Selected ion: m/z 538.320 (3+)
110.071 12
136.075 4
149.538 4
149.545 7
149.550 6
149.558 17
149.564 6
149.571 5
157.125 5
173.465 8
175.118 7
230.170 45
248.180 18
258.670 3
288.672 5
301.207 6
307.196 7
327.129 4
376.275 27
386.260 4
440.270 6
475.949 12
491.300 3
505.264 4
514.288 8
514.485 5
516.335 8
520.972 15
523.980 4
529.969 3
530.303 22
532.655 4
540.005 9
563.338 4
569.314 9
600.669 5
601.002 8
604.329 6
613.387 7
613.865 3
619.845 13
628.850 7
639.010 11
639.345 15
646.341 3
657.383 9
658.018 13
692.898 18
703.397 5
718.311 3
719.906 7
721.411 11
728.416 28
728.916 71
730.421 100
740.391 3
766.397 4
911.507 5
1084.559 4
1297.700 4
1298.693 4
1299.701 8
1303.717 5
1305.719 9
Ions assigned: tag ion (230.170); b1 (301.207); y1 (376.275); y2 (491.300); precursor-NH3^3+ (532.655)
First choice: [TMT6plex]-ASTFEK[TMT6plex]DK[TMT6plex]
ID confidence: 90%
Modified residues: a TMT 6/10/11-plex tag on the N-terminus, a TMT 6/10/11-plex tag on K6 and a TMT 6/10/11-plex tag on K8
Monoisotopic mass: 1611.9441 Da
Share of listed intensity explained: 12%
Bond coverage: 3 of 7
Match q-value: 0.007
From protein: Uncharacterized protein (CTHT_0008950, G0S070)
Protein positions: 64-71
Precursor neutral mass: 1611.938 Da

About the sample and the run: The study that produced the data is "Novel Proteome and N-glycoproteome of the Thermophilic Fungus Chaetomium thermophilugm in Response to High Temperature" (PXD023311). The biological source of the sample is Thermochaetoides thermophila. The sample: strain: CGMCC 3.17990; material: mycelium; medium: CCM medium; time: 3 days growth; temperature: 30, 50 and 55 °C mixed in one TMT set; fraction: 4. The proteins were cleaved with trypsin. Which instrument and fragmentation? Q Exactive Plus and HCD.